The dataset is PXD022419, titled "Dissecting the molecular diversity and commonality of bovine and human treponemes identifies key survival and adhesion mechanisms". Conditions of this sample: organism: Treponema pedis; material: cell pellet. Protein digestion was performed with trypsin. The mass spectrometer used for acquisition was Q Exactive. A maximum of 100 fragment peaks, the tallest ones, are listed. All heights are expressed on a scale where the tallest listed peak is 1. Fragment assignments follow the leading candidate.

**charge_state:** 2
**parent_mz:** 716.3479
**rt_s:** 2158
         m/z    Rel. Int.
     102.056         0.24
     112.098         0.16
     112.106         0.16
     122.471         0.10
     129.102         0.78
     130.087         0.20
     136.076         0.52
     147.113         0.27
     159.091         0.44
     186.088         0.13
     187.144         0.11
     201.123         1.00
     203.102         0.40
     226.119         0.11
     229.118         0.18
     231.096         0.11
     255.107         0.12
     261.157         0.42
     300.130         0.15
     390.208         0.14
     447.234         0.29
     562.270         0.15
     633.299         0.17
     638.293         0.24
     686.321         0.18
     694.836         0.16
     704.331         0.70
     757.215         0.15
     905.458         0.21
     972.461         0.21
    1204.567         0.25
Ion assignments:
102.056: immonium E
129.102: y1-H2O
130.087: y1-NH3
147.113: y1
159.091: immonium W
186.088: internal-GQ
201.123: a2
229.118: b2
261.157: y2
300.130: internal-GGGQ
447.234: y3
562.270: y4
633.299: y5
686.321: y6-H2O
704.331: y6
Assignment: VEGGGQSLAADWNK - confident
Modifications: none; Formula: C61H94N18O22; Calculated mass: 1430.6790 Da; Mass error: +1.6 ppm; Intensity explained: 63%; Backbone bonds with an ion: 7 of 13